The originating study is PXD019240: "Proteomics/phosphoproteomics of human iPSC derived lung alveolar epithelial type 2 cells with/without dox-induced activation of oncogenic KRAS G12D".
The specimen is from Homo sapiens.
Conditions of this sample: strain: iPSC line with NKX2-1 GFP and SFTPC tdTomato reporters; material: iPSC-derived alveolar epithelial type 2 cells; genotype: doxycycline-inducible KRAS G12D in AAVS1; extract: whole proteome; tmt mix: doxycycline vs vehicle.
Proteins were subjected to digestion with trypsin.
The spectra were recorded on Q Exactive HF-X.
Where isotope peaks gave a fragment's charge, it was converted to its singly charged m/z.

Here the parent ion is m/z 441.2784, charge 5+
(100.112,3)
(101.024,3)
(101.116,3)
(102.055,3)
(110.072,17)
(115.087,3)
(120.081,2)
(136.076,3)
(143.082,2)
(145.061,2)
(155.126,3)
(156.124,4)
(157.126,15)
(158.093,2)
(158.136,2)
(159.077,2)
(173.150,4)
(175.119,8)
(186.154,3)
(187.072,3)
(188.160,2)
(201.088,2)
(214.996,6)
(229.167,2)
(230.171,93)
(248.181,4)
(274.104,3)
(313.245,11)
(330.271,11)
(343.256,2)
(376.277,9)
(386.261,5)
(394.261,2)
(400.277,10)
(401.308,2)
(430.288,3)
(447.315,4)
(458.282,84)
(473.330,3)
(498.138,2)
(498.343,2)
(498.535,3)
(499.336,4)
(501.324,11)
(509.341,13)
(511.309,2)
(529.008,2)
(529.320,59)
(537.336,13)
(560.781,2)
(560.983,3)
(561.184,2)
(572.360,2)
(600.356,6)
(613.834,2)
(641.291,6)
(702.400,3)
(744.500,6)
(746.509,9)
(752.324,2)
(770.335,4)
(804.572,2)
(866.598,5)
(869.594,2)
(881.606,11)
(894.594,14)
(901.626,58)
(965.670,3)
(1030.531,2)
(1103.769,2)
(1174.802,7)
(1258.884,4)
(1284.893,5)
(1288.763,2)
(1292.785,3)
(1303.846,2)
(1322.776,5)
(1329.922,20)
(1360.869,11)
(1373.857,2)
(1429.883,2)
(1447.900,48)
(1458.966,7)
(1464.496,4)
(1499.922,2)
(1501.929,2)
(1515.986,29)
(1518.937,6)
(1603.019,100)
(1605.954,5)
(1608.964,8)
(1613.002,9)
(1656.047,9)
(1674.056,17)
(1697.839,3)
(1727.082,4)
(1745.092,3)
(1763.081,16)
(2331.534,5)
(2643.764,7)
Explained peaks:
102.055,immonium E
115.087,AA-CO internal
143.082,AA internal
145.061,SG internal
159.077,AS internal
187.072,GE internal
201.088,EA internal
230.171,intact tag
274.104,SGE internal
376.277,y1
430.288,a1
447.315,y2
458.282,b1
501.324,a2
511.309,b2-H2O
529.320,b2
572.360,a3
600.356,b3
804.572,y3
901.626,y4
1258.884,y5
1329.922,y6
1458.966,y7
1515.986,y8
1603.019,y9
1656.047,y10-H2O
1674.056,y10
1727.082,y11-H2O
1745.092,y11
Peptide call: (+229.16)-K(+100.02)AASGEAK(+229.16)PK(+229.16)AK(+229.16) 0.90
Elemental formula: C87[13C]16H176N20[15N]4O27; Monoisotopic mass: 2201.3555 Da; Bond coverage: 11 of 11